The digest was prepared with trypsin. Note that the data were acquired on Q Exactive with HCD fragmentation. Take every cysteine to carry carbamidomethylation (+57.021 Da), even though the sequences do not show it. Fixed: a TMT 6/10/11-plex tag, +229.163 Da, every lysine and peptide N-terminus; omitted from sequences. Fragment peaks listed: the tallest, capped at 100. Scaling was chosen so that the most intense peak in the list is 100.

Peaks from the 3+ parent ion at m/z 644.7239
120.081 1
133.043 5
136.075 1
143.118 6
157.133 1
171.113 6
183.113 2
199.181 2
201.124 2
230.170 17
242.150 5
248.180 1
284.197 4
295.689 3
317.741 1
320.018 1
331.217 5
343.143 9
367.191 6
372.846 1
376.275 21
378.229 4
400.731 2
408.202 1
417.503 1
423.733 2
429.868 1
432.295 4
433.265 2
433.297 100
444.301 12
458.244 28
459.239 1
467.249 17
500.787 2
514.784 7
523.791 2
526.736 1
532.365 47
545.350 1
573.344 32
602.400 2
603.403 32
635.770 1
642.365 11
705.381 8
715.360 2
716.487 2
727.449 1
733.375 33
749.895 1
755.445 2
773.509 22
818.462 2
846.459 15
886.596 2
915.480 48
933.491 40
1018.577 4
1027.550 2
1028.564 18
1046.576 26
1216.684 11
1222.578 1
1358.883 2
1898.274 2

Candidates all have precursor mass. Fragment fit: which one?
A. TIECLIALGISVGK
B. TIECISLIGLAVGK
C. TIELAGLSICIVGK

B
Matched fragment ions of the b and y series: 8 for A, 15 for B and 6 for C.

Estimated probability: 99%
Peak labels: {"376.275": "y1", "433.297": "y2", "532.365": "y3", "603.403": "y4", "716.487": "y5", "773.509": "y6", "886.596": "y7", "331.217": "b1", "444.301": "b2", "573.344": "b3", "733.375": "b4", "846.459": "b5", "933.491": "b6", "1046.576": "b7", "1216.684": "b9", "715.360": "b4-H2O", "915.480": "b6-H2O", "1028.564": "b7-H2O", "545.350": "a3", "705.381": "a4", "818.462": "a5", "1018.577": "a7", "143.118": "int IG-CO", "171.113": "int IG", "183.113": "int IS-H2O", "201.124": "int IS", "242.150": "int GLA", "284.197": "int LIG", "133.043": "C(cam) immonium", "230.170": "whole tag"}